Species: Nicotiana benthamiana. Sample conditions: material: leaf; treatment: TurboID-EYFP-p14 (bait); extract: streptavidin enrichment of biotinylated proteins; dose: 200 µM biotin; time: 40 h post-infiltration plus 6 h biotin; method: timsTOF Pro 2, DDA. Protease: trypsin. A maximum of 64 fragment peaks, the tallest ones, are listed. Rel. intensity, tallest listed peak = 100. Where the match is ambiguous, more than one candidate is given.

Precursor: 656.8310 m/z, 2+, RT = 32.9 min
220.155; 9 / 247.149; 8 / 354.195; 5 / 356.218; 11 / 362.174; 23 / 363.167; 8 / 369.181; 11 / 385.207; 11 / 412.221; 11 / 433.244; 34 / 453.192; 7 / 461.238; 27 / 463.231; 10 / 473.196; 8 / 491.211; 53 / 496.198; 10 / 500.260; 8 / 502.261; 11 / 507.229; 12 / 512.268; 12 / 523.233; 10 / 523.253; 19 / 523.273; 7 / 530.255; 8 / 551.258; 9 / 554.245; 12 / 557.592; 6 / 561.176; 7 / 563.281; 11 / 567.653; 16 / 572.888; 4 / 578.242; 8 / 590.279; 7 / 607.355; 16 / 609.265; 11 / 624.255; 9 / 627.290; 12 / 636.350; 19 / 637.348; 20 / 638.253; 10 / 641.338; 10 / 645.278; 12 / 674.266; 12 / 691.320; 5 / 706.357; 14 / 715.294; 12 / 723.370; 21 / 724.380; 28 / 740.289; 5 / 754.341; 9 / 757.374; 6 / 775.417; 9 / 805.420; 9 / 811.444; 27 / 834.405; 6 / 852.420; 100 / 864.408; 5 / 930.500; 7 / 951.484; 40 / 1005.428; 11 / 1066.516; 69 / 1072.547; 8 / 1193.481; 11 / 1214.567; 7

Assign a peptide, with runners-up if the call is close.
1. VFDVESINFSR (prob. 99%)

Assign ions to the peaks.
247.149 = b2; 362.174 = b3; 433.244 = a4; 461.238 = b4; 491.211 = internal FDVE; 523.253 = y4; 590.279 = b5; 636.350 = y5; 706.357 = y6-NH3; 723.370 = y6; 834.405 = y7-H2O; 852.420 = y7; 951.484 = y8; 1066.516 = y9

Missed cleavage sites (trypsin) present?
None present.

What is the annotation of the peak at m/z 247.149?
The annotation at m/z 247.149 is b2, which stands for the first 2 residues (VF), charge 1+.